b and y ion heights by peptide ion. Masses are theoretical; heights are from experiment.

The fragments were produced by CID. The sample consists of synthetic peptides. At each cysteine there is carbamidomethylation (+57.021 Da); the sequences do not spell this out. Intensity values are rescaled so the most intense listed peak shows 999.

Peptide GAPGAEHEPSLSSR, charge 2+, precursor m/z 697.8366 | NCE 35
483.220 , 10 "b6+"
556.770 , 20 "y10++"
620.279 , 30 "b7+"
633.807 , 999 "y12++"
646.352 , 200 "y6+"
669.326 , 20 "y13++"
749.321 , 100 "b8+"
775.394 , 70 "y7+"
912.453 , 120 "y8+"
1041.496 , 40 "y9+"
1046.490 , 10 "b11+"
1169.555 , 20 "y11+"

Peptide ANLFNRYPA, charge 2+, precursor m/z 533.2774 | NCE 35
186.087 , 110 "b2+"
187.108 , 619 "y2+"
299.171 , 210 "b3+"
350.171 , 150 "y3+"
358.696 , 10 "b6++"
384.195 , 20 "y6++"
440.227 , 110 "b7++"
440.737 , 90 "y7++"
446.240 , 60 "b4+"
488.754 , 659 "b8++"
497.759 , 150 "y8++"
506.272 , 100 "y4+"
560.283 , 20 "b5+"
620.315 , 210 "y5+"
716.384 , 140 "b6+"
767.383 , 370 "y6+"
879.447 , 999 "b7+"
880.468 , 450 "y7+"

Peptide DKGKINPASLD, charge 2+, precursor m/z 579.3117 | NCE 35
244.129 , 80 "b2+"
247.129 , 170 "y2+"
301.151 , 30 "b3+"
334.161 , 90 "y3+"
377.216 , 20 "b7++"
405.198 , 30 "y4+"
412.735 , 130 "b8++"
429.246 , 150 "b4+"
456.251 , 360 "b9++"
457.751 , 20 "y9++"
502.251 , 909 "y5+"
512.793 , 999 "b10++"
521.798 , 749 "y10++"
542.330 , 280 "b5+"
616.294 , 240 "y6+"
656.373 , 769 "b6+"
729.378 , 70 "y7+"
753.425 , 60 "b7+"
824.462 , 649 "b8+"
857.473 , 80 "y8+"
911.495 , 480 "b9+"
914.494 , 659 "y9+"
1024.579 , 10 "b10+"